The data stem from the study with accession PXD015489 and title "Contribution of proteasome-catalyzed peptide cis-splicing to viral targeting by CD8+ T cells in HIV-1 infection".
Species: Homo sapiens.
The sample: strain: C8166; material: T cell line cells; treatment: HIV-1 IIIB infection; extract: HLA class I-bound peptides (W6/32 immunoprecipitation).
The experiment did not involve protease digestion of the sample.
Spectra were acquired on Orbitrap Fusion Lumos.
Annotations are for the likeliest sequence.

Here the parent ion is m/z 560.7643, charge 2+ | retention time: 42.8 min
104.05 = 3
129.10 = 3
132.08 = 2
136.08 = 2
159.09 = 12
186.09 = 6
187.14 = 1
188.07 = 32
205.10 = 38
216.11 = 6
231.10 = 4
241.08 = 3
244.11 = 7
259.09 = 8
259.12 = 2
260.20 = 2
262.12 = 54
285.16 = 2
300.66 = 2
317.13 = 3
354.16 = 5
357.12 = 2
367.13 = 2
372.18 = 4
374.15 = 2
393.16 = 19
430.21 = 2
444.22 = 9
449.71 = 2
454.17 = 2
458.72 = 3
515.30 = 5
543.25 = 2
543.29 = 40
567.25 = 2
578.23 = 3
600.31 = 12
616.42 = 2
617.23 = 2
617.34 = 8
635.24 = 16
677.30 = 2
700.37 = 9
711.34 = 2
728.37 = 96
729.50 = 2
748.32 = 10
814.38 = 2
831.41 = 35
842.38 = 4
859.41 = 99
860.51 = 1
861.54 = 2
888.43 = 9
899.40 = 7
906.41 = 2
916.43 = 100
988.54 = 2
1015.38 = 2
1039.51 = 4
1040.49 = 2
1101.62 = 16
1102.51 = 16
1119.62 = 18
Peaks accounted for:
b9+: 916.43
b8+: 859.41
b7+: 728.37
y2+: 262.12
b5+: 543.29
y1+: 205.10
a8+: 831.41
y3+: 393.16
immonium W: 159.09
b6+: 600.31
a7+: 700.37
b4+: 444.22
a9+: 888.43
y2-H2O+: 244.11
b9-NH3+: 899.40
GQ internal: 186.09
b8-NH3+: 842.38
immonium M: 104.05
b9++: 458.72
y5+: 578.23
GQM internal: 317.13
VGQ internal: 285.16
b6++: 300.66
b8++: 430.21
y6+: 677.30
b9-H2O++: 449.71
b7-NH3+: 711.34
GQMG internal: 374.15
Suggested sequence: RESAVGQMGW [secure, 99%]
Molecular formula: C47H73N15O15S | Theoretical neutral mass: 1119.5131 Da | Mass error: +0.8 ppm | Cleavages seen: 6 of 9 | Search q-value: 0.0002 | Source protein: 182 kDa tankyrase-1-binding protein (TNKS1BP1, Q9C0C2) | Taxon: Homo sapiens | Residues the ladder does not order: R1-A4